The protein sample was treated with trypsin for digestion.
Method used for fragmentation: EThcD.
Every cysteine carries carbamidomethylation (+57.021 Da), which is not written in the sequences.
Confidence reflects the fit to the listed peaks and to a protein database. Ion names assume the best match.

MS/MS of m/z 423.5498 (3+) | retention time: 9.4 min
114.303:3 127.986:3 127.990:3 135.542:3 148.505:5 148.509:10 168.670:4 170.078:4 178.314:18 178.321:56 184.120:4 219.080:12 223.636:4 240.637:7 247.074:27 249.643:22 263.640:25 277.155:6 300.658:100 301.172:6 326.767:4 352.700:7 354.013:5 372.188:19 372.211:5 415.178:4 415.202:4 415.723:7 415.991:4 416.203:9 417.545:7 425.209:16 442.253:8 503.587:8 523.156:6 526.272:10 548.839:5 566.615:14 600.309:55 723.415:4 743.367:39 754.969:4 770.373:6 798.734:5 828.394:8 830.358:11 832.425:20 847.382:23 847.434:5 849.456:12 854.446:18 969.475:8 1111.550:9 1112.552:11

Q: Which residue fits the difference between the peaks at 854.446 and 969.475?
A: Gap of 115.029 observed, consistent with residue mass 115.027 for aspartate (D).

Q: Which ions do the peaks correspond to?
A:
  743.367 y7
  372.188 y7^2
  301.172 z3
  416.203 z4
  828.394 z8
  526.272 b5
  263.640 b5^2
  442.253 c4
  854.446 c8
  969.475 c9
  1111.550 c11
  417.545 p-H2O^3
  1112.552 c11 iso1

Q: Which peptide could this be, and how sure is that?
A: RGNPTPVDDAAR, near certain

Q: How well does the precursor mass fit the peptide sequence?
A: That is an error of +0.5 ppm, since the calculated m/z is 423.5496.